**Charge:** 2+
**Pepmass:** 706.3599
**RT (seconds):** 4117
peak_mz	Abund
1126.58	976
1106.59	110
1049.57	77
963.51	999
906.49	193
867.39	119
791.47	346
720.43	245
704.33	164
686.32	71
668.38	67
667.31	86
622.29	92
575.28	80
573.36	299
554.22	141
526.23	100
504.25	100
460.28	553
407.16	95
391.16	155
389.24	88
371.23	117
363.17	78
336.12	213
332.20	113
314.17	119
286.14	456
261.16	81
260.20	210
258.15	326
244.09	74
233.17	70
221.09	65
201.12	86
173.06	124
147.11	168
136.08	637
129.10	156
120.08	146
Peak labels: 147.11 y1, 260.20 y2, 389.24 y3, 460.28 y4, 573.36 y5, 720.43 y6, 791.47 y7, 906.49 y8, 963.51 y9, 1126.58 y10, 173.06 b2, 286.14 b3, 129.10 y1-H2O, 371.23 y3-H2O, 258.15 a3, 221.09 int(YG), 233.17 int(FI-CO), 244.09 int(GDA), 261.16 int(FI), 314.17 int(IAE), 332.20 int(AFI), 336.12 int(YGD), 391.16 int(GDAF), 407.16 int(YGDA), 120.08 imm F, 136.08 imm Y
Possible peptides:
1) DGIYGDAFIAELK (prob. 0.99)
Calculated monoisotopic mass: 1410.7031 Da | Backbone bonds with an ion: 11 of 12 | Protein: Arginine repressor (argR, A0A7H8VSL6) | Precursor neutral mass: 1410.705 Da | Residues the ladder does not order: D1-G2

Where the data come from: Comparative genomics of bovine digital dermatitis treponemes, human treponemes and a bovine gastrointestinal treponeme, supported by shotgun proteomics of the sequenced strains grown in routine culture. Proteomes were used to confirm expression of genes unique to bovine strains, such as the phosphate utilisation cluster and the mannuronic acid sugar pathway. Conditions of this sample: organism: Treponema phagedenis; material: cell pellet. Enzymatic digestion was performed using trypsin. Note that the instrument was Q Exactive.